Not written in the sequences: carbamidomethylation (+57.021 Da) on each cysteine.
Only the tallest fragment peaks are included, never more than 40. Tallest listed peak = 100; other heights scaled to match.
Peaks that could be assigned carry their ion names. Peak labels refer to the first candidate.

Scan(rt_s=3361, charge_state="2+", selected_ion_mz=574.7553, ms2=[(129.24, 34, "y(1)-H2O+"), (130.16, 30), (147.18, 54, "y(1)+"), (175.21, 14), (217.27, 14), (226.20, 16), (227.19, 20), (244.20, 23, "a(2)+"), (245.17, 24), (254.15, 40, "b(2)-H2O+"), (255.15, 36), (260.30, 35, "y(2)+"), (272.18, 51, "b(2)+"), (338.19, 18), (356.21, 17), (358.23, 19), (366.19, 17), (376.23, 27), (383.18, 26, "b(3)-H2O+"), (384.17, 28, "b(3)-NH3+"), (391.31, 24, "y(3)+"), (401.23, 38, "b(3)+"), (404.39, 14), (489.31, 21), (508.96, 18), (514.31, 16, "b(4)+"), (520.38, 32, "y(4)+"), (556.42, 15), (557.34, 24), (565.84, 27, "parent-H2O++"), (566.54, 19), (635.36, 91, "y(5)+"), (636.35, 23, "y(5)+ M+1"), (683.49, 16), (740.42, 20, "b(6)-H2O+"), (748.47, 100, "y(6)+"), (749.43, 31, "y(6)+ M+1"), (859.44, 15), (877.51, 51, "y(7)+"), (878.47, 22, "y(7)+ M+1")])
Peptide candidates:
#1 [+27.9949]-NEEIDEMIK (0.65)
#2 other (0.35)

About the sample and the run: The biological source of the sample is Homo sapiens. Sample details: material: skeletal muscle biopsy; clinical group: healthy (no neuromuscular disorder); extract: whole tissue protein lysate, tryptic digest. Proteolytic enzyme: trypsin. The instrument was Orbitrap Fusion Lumos, and the fragmentation method was HCD. Fragment tolerance: 0.5 m/z.